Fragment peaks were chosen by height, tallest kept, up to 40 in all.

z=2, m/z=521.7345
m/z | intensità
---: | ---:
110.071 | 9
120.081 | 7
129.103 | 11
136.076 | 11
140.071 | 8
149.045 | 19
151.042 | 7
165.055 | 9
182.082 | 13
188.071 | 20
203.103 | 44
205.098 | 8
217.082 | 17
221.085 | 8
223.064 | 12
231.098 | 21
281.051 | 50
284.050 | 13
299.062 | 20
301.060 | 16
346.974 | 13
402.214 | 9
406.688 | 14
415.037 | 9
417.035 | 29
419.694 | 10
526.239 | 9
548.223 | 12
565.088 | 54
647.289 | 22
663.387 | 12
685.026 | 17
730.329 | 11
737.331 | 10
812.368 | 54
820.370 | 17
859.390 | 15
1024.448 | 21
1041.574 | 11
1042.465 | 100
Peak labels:
- 402.214: y3
- 812.368: y7
- 406.688: y7++
- 231.098: b2
- 203.103: a2
- 1042.465: precursor
- 110.071: immonium H
- 120.081: immonium F
Top candidate: TESEGHHVF
Match confidence: 85%
Runners-up: something unlisted - 15%
Mods: none
Formula: C45H63N13O16
Matched intensity: 33%
Cleavages seen: 2 of 8
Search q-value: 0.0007
Protein: Kinesin-like protein KIF19 (KIF19, Q2TAC6)
Position in protein: 703-711
Protein's organism: Homo sapiens
Observed mass: 1041.454 Da
Residues whose order the peaks leave open: T1-E2, S3-H6, H7-F9

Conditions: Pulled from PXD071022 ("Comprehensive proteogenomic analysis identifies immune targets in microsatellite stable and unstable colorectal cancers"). This sample is of Homo sapiens origin. Enzyme: none (no digestion step). The mass spectrometer used for acquisition was Orbitrap Ascend.